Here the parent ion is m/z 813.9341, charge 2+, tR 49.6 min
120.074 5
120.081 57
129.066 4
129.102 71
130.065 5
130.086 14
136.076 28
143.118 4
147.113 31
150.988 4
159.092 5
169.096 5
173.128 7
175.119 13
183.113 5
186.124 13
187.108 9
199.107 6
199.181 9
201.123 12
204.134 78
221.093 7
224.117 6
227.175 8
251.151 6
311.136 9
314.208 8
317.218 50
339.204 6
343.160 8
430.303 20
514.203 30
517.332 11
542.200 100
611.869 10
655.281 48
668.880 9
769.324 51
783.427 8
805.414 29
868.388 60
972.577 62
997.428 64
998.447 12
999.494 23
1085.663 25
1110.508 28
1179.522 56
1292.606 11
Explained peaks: 120.08 = imm(F), 129.10 = y1-18, 130.09 = y1-17, 147.11 = y1, 173.13 = int LS-28, 183.11 = int LS-18, 186.12 = y2-18, 187.11 = y2-17, 199.18 = int LL-28, 201.12 = int LS, 204.13 = y2, 227.18 = int LL, 251.15 = int HI, 314.21 = int LSL, 317.22 = y3, 343.16 = int NVE, 430.30 = y4, 514.20 = a4, 517.33 = y5, 542.20 = b4, 611.87 = y11^2+, 655.28 = b5, 668.88 = y12^2+, 769.32 = b6, 805.41 = prec-17^2+, 868.39 = b7, 972.58 = y9, 997.43 = b8, 1085.66 = y10, 1110.51 = b9, 1179.52 = b10-18, 1292.61 = b11-18
Top candidate: (fo)-DFNHINVELSLLGK (likely, 80%)
Measured neutral mass: 1625.854 Da

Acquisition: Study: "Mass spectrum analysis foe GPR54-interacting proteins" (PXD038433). Sample organism: Mus musculus. Sample details: strain: RAW264.7; material: macrophage cell line whole-cell lysate; time: 20 minutes; extract: anti-Gpr54 immunoprecipitation, on-bead tryptic digest. The protease here was trypsin. The measurements used Q Exactive as the mass spectrometer and HCD for fragmentation.